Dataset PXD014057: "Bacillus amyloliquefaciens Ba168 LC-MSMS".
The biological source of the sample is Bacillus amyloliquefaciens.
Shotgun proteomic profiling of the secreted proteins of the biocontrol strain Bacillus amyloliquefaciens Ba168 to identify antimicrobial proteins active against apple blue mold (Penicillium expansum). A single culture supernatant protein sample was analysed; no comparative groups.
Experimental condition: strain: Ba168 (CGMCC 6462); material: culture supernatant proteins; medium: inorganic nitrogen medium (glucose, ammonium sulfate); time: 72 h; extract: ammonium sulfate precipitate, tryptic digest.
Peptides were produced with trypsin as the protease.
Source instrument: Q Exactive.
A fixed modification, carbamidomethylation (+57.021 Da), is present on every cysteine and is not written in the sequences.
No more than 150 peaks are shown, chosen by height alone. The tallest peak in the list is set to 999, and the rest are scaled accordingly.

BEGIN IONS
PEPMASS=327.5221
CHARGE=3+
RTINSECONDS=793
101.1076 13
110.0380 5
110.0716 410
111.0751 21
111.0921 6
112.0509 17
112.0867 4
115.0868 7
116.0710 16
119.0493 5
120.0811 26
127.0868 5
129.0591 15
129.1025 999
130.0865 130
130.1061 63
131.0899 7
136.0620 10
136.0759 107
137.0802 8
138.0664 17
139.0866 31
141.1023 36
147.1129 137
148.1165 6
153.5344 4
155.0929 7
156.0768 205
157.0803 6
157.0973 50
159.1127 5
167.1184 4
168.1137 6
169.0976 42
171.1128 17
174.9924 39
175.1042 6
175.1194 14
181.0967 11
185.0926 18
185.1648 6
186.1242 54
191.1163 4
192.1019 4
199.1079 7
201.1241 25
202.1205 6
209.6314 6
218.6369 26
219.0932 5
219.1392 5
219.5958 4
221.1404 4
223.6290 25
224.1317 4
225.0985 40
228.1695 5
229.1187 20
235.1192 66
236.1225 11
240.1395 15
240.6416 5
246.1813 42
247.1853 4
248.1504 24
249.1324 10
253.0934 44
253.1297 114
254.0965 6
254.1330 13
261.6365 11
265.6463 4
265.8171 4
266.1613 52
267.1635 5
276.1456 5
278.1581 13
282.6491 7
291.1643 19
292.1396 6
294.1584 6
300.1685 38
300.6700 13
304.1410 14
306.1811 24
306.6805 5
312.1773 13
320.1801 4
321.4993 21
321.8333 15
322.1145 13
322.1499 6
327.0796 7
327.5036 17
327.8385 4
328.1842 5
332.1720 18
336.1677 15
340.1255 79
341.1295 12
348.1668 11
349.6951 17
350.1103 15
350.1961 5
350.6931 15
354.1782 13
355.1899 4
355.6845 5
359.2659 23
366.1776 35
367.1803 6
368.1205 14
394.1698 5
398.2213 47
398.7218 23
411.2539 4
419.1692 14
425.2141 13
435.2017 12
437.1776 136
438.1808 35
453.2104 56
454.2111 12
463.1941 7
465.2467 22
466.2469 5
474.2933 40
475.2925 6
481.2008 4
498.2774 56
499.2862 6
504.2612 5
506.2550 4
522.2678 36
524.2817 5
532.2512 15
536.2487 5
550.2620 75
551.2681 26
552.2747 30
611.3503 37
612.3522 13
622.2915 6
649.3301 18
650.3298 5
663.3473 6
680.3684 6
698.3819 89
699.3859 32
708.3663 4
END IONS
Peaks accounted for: 147.1129 [y_1 +K]; 246.1813 [y_2 +V]; 359.2659 [y_3 +I]; 474.2933 [y_4 +D]; 611.3503 [y_5 +H]; 306.1811 [y_5^2]; 698.3819 [y_6 +S]; 349.6951 [y_6^2]; 398.2213 [y_7^2 +P]; 265.8171 [y_7^3]; 186.1242 [b_2 +GK]; 622.2915 [b_6]; 129.1025 [y_1-H2O]; 130.0865 [y_1-NH3]; 228.1695 [y_2-H2O]; 680.3684 [y_6-H2O]; 168.1137 [b_2-H2O]; 169.0976 [b_2-NH3]; 304.1410 [internal-PSH-H2O]; 322.1145 [internal-SHD-H2O]; 322.1499 [internal-PSH]; 328.1842 [internal-DIV]; 340.1255 [internal-SHD]; 366.1776 [internal-HDI]; 437.1776 [internal-PSHD]; 453.2104 [internal-SHDI]; 465.2467 [internal-HDIV]; 550.2620 [internal-PSHDI]; 649.3301 [internal-PSHDIV]; 101.1076 [Imm-K]; 110.0716 [Imm-H]; 111.0751 [Imm-H 13C]; 130.1061 [y_1-H2O 13C]; 131.0899 [y_1-NH3 13C]; 148.1165 [y_1 13C]; 247.1853 [y_2 13C]; 306.6805 [y_5^2 13C]; 341.1295 [internal-SHD 13C]; 350.1961 [y_6^2 13C]; 367.1803 [internal-HDI 13C]; 398.7218 [y_7^2 13C]; 438.1808 [internal-PSHD 13C]; 454.2111 [internal-SHDI 13C]; 466.2469 [internal-HDIV 13C]; 475.2925 [y_4 13C]; 551.2681 [internal-PSHDI 13C]; 612.3522 [y_5 13C]; 650.3298 [internal-PSHDIV 13C]; 699.3859 [y_6 13C]
Match: GKPSHDIVK, probability 0.99
Modifications: none
Elemental formula: C43H73N13O13
Error: -0.6 ppm
Explained intensity: 61%
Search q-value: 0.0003
Neutral mass: 979.544 Da